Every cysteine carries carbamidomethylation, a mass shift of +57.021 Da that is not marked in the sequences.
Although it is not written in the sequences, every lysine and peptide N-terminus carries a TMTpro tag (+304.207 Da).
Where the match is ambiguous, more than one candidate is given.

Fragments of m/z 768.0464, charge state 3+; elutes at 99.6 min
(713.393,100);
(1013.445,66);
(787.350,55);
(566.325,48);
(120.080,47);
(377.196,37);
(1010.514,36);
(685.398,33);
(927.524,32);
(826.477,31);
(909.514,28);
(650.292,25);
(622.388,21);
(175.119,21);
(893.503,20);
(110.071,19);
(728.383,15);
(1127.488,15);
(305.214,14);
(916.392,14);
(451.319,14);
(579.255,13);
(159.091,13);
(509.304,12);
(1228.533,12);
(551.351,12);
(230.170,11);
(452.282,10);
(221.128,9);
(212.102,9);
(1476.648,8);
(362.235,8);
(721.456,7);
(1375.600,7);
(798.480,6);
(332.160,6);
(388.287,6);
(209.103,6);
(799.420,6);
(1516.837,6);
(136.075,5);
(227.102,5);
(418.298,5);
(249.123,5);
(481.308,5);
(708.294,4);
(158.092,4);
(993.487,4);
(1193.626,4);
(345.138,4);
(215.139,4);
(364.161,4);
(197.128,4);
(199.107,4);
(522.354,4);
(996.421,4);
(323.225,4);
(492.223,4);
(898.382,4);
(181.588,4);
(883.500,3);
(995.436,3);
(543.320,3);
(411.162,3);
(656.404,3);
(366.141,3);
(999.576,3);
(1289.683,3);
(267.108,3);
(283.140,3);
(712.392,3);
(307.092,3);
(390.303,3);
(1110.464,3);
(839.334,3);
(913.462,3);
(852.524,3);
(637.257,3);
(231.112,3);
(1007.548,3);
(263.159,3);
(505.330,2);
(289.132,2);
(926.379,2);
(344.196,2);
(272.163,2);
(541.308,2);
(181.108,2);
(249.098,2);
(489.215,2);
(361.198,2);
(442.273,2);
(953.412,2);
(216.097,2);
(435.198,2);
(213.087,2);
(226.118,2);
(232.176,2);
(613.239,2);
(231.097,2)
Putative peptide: GFGFITFTNPEHASDAMR (confidence 99%)
Modifications: only the fixed ones; Error: +0.0 ppm; Share of listed intensity explained: 72%; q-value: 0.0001; Organism: Mus musculus
Explained peaks:
175.119 y1
377.196 y3
492.223 y4
579.255 y5
650.292 y6
787.350 y7
916.392 y8
1013.445 y9
1127.488 y10
1228.533 y11
1375.600 y12
1476.648 y13
362.235 b1
509.304 b2
566.325 b3
713.393 b4
826.477 b5
927.524 b6
1289.683 b9
158.092 y1-NH3
289.132 y2-NH3
898.382 y8-H2O
995.436 y9-H2O
996.421 y9-NH3
1110.464 y10-NH3
909.514 b6-H2O
481.308 a2
685.398 a4
798.480 a5
181.108 internal HA-CO
197.128 internal IT-H2O
199.107 internal PE-CO
209.103 internal HA
212.102 internal NP
215.139 internal IT
216.097 internal TN
221.128 internal TF-CO
227.102 internal PE
231.112 internal TF-H2O
249.098 internal EH-H2O
249.123 internal TF
267.108 internal EH
345.138 internal ASDA
364.161 internal PEH
411.162 internal HASD
435.198 internal PEHA
637.257 internal PEHASD
110.071 imm(H)
120.080 imm(F)
305.214 cleaved tag
Probable second peptide in the scan: FVAVGDWGGVPNAPFHTAR, charge 3, m/z 768.07; its peaks: b2 551.351, b3 622.388, b4 721.456, y6 728.383, y7 799.420, b6 893.503, y8 913.462, y9 1010.514, b9 1193.626

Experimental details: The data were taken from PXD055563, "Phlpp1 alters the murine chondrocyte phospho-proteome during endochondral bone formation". This one is from Mus musculus. Conditions of this sample: material: chondrocytes; extract: total protein (unenriched); fraction: 04. The protease used was trypsin. Acquisition was done on Orbitrap Fusion Lumos.